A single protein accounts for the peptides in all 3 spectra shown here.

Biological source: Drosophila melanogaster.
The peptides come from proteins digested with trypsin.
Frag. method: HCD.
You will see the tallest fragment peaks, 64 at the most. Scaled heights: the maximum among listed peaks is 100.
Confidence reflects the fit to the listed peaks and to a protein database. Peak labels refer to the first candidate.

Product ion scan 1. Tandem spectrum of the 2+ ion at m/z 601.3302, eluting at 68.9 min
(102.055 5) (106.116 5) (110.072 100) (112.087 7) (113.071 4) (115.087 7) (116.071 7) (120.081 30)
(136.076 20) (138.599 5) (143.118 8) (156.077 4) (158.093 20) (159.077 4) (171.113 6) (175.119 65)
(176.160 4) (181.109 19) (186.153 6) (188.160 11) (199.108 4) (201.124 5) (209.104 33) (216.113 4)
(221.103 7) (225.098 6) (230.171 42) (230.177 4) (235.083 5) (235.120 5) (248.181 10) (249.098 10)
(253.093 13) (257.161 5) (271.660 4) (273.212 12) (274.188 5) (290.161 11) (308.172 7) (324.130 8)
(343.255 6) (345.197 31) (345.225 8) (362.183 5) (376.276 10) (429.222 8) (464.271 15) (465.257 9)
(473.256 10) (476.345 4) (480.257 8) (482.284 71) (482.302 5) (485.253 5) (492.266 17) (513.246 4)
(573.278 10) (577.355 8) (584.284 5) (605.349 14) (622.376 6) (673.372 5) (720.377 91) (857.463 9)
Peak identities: 175.119 -> y(1) +R | 274.188 -> y(2) +V | 345.225 -> y(3) +A | 482.284 -> y(4) +H | 857.463 -> y(7) +FLD | 345.197 -> b(1) +[TMT6plex]-D | 492.266 -> b(2) +F | 605.349 -> b(3) +L | 720.377 -> b(4) +D | 429.222 -> b(5)(2+) +H | 158.093 -> y(1)-NH3 | 257.161 -> y(2)-NH3 | 465.257 -> y(4)-NH3 | 464.271 -> a(2) | 577.355 -> a(3) | 143.118 -> internal AV-CO | 171.113 -> internal AV | 181.109 -> internal HA-CO | 209.104 -> internal HA | 225.098 -> internal DH-CO | 253.093 -> internal DH | 308.172 -> internal HAV | 324.130 -> internal DHA | 513.246 -> internal FLDH | 110.072 -> immonium H | 112.087 -> immonium R-NH3 | 120.081 -> immonium F | 230.171 -> intact tag
Possible sequences:
1) [TMT6plex]-DFLDHAVR (0.99)

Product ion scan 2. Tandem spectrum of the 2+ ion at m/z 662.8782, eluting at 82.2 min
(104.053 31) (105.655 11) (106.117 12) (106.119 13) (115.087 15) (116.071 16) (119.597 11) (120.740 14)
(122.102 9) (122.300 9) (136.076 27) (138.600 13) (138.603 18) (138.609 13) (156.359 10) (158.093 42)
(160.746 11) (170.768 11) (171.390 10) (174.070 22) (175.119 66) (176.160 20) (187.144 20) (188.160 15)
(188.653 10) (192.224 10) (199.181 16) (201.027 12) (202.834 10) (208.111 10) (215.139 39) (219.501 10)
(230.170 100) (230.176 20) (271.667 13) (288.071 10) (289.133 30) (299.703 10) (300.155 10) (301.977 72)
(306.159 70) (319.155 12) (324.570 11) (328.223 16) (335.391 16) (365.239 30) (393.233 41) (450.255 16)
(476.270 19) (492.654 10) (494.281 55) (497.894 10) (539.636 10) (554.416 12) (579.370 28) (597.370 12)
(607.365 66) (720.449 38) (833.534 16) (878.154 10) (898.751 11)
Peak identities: 175.119 -> y(1) +R | 306.159 -> y(2) +M | 393.233 -> b(1) +[TMT6plex]-Y | 494.281 -> b(2) +T | 607.365 -> b(3) +I | 720.449 -> b(4) +I | 833.534 -> b(5) +I | 158.093 -> y(1)-NH3 | 289.133 -> y(2)-NH3 | 476.270 -> b(2)-H2O | 365.239 -> a(1) | 579.370 -> a(3) | 187.144 -> internal TI-CO | 215.139 -> internal TI | 300.155 -> internal IGE | 328.223 -> internal TII | 104.053 -> immonium M | 136.076 -> immonium Y | 230.170 -> intact tag
Possible sequences:
1) [TMT6plex]-YTIIIGEMR (0.99)

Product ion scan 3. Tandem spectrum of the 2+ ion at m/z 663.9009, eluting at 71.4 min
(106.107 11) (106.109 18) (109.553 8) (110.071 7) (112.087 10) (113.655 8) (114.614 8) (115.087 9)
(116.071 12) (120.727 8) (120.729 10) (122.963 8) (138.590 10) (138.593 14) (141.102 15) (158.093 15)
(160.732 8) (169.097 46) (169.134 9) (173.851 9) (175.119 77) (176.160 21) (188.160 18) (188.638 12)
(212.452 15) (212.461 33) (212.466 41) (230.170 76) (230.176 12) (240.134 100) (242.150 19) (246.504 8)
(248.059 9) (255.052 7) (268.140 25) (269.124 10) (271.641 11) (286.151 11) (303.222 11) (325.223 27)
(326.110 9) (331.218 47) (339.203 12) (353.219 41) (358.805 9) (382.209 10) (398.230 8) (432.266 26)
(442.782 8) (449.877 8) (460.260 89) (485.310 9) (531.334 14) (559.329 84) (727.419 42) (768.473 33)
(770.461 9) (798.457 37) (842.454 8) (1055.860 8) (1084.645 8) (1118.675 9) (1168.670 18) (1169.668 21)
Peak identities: 175.119 -> y(1) +R | 768.473 -> y(7) | 331.218 -> b(1) +[TMT6plex]-T | 460.260 -> b(2) +E | 559.329 -> b(3) +V | 727.419 -> b(5) +PA | 798.457 -> b(6) +A | 158.093 -> y(1)-NH3 | 286.151 -> y(2)-NH3 | 303.222 -> a(1) | 432.266 -> a(2) | 531.334 -> a(3) | 770.461 -> a(6) | 240.134 -> internal PAA | 339.203 -> internal VPAA | 353.219 -> internal PAAI | 112.087 -> immonium R-NH3 | 230.170 -> intact tag
Possible sequences:
1) [TMT6plex]-TEVPAAILQR (0.99)

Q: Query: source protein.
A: Telomere-associated protein RIF1 (Rif1, Q9XZ34).

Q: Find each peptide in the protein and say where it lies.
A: YTIIIGEMR (114-122), TEVPAAILQR (421-430), DFLDHAVR (1292-1299).

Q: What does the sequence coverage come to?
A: Sequence coverage is 2% (27 of 1416 residues).